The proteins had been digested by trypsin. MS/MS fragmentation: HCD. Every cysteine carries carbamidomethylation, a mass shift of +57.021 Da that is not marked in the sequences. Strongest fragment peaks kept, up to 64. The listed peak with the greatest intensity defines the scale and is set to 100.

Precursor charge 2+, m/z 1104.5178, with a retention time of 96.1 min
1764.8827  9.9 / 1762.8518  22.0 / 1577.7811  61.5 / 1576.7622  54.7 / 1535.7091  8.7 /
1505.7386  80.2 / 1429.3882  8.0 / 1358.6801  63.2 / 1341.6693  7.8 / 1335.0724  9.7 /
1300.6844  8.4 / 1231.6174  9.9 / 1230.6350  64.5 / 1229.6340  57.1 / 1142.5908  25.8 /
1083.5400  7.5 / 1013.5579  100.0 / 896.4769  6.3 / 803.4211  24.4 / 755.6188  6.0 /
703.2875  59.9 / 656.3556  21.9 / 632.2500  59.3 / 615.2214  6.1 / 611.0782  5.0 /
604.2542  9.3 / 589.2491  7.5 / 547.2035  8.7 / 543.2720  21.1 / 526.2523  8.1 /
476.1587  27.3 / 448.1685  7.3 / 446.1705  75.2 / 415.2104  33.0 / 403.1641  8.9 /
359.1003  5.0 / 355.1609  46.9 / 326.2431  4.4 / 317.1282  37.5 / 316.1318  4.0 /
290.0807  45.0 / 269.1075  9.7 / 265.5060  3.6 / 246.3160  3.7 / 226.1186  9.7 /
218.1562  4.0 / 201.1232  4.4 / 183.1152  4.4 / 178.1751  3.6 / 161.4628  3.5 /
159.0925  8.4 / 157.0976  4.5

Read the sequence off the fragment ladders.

The precursor appears at m/z 1104.5178 with charge 2+; its neutral mass is 2207.021 Da.

y ladder from the C-terminus, baseline water + proton = 19.018:
y 415.2104: +396.1926 = a gap, left open
y 543.2720: +128.0616 = Q
y 656.3556: +113.0836 = L/I
y 803.4211: +147.0655 = F
y 1013.5579: +210.1368 = a gap, perhaps L/I + P
y 1142.5908: +129.0329 = E
y 1229.6340: +87.0432 = S
y 1358.6801: +129.0461 = E
y 1505.7386: +147.0585 = F
y 1576.7622: +71.0236 = A
y 1762.8518: +186.0896 = W
The last y ion falls 445.18 short of MH+, which corresponds to a gap, left open

b ladder, starting at 1.007 for a proton, read from the N-terminus:
b 157.0976: +156.0903 = a gap, perhaps R, or G + V
b 317.1282: +160.0306 = C(+57.02)
b 446.1705: +129.0423 = E
b 632.2500: +186.0795 = W
b 703.2875: +71.0375 = A

The steps fix <gap 156.0903>CEWAFESE<gap 210.1368>FLQ<gap 396.1926>, where a mass stands for residues that they leave open. Any L could be I.

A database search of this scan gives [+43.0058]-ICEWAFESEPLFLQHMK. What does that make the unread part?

[+43.0058]-I accounts for the 156.0903 gap (calc. 156.090).
PL accounts for the 210.1368 gap (calc. 210.137).
HMK accounts for the 396.1926 gap (calc. 396.194).
Peptide mass: 2207.018 Da (calculated).

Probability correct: 99%
Explained peaks:
ion	m/z
b1	157.0976
imm. W	159.0925
int. HM	269.1075
int. CE	290.0807
int. EW	316.1318
b2	317.1282
y3	415.2104
b3	446.1705
int. CEW	476.1587
y4-NH3	526.2523
y4	543.2720
a4	604.2542
b4	632.2500
y5	656.3556
b5	703.2875
y6	803.4211
y8	1013.5579
y9	1142.5908
y10	1229.6340
y10 isotope	1230.6350
y11-NH3	1341.6693
y11	1358.6801
y12	1505.7386
y13	1576.7622
y14	1762.8518